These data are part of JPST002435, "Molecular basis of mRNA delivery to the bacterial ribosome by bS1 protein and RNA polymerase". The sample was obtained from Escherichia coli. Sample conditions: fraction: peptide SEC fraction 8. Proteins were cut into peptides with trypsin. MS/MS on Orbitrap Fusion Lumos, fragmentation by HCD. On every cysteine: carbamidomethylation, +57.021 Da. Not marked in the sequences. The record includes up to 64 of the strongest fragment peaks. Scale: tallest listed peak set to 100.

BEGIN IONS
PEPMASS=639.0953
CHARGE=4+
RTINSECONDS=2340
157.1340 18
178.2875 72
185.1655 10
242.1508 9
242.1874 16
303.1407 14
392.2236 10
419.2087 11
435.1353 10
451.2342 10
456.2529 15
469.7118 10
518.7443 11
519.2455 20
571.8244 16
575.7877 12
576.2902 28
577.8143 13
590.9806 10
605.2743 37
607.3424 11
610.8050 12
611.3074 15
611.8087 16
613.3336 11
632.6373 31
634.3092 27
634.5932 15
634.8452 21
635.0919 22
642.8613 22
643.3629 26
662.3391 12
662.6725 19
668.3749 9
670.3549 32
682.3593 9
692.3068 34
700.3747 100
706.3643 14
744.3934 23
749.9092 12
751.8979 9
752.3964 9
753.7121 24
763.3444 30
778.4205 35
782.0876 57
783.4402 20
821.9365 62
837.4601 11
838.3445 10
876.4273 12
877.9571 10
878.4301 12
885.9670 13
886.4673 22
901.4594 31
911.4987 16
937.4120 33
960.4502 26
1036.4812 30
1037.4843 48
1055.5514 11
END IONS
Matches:
1. GLKAGDQIQSGVDAAIKPGNTLPM[+15.9949]R (99%)
Modifications: oxidation on M24
Formula: C108H185N33O36S
Mass error: +5.5 ppm
Explained intensity: 44%
Cleavages seen: 12 of 24
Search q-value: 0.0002
Protein's organism: Escherichia coli
Measured neutral mass: 2552.352 Da
Order not fixed by the main ion series: G1-K3, A4-Q7, I16-K17, P18-L22, P23-R25
Matched peaks: b8^2+ 392.2236; y3 419.2087; y8^2+ 451.2342; b9^2+ 456.2529; y10^2+ 571.8244; b12^2+ 577.8143; y17^3+ 590.9806; y11^2+ 607.3424; p-H2O^4+ 634.5932; p-H2O^4+ isotope 634.8452; p-H2O^4+ 2nd isotope 635.0919; y12^2+ 642.8613; y12^2+ isotope 643.3629; b14-NH3^2+ 662.3391; y13-CH4SO^2+ 668.3749; b7 670.3549; y13^2+ 700.3747; b15^2+ 706.3643; y14^2+ 749.9092; y22^3+ 752.3964; y15^2+ 778.4205; b8 783.4402; y16^2+ 821.9365; y8-CH4SO 837.4601; y17^2+ 885.9670; y17^2+ isotope 886.4673; y8 901.4594; b9 911.4987; b11 1055.5514